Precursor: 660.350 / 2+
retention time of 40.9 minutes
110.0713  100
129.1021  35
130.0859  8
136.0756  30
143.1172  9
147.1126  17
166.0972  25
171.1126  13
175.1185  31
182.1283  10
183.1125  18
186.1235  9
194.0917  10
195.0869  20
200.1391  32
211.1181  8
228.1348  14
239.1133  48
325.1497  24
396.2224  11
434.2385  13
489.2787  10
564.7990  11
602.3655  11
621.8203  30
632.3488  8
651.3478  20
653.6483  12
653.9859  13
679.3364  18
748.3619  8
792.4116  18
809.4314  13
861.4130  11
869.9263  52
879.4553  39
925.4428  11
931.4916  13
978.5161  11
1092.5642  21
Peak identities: 147.1126 [y1], 434.2385 [y3], 879.4553 [y8], 978.5161 [y9], 1092.5642 [y10], 228.1348 [b2], 129.1021 [y1-H2O], 130.0859 [y1-NH3], 325.1497 [b3-NH3], 200.1391 [a2], 651.3478 [prec-H2O^2+]
Proposed peptide: QVNVSASTVTWK [0.99]
Molecular formula: C58H94N16O19
Explained intensity: 29%
Measured neutral mass: 1318.685 Da
Order not shown by the fragments: Q1-V2, S5-V9, T10-W11

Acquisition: Organism of origin: Maribacter sp. MAR_2009_72. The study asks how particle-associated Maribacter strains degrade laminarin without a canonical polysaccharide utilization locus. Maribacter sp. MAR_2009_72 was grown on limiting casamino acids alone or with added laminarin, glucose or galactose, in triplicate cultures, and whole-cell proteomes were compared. Cleavage enzyme: trypsin. MS instrument: Q Exactive HF | fragmentation: HCD.